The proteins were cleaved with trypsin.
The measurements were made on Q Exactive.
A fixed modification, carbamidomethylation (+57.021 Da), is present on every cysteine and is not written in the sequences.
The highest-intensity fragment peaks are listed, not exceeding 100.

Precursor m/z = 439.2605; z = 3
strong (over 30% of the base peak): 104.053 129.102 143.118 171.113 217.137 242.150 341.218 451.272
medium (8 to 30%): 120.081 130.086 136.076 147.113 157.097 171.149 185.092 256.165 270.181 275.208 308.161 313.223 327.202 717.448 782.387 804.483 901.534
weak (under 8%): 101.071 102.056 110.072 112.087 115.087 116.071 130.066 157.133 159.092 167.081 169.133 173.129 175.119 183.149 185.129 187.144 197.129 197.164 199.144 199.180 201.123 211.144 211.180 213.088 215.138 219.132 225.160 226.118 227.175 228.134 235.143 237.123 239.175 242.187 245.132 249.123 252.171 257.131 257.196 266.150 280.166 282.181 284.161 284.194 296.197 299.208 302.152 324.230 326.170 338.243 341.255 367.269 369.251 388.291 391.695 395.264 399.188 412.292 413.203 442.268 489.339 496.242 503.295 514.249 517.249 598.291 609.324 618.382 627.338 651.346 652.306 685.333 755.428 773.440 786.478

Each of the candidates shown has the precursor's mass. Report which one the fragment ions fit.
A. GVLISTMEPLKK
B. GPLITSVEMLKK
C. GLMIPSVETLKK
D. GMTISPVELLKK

GLMIPSVETLKK, labeled C. Matched b and y ions stand at 5 for A, 3 for B, 11 for C and 3 for D.

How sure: secure
Peak annotations:
  102.056 Imm-E
  104.053 Imm-M
  129.102 y1-H2O
  130.086 y1-NH3
  143.118 a2
  147.113 y1
  171.113 b2
  257.196 y2-H2O
  266.150 PSV-H2O internal
  275.208 y2
  284.161 PSV internal
  302.152 b3
  388.291 y3
  413.203 PSVE internal
  442.268 y8-H2O++
  451.272 y8++
  489.339 y4
  514.249 PSVET internal
  618.382 y5
  627.338 PSVETL internal
  717.448 y6
  786.478 y7-H2O
  804.483 y7
  901.534 y8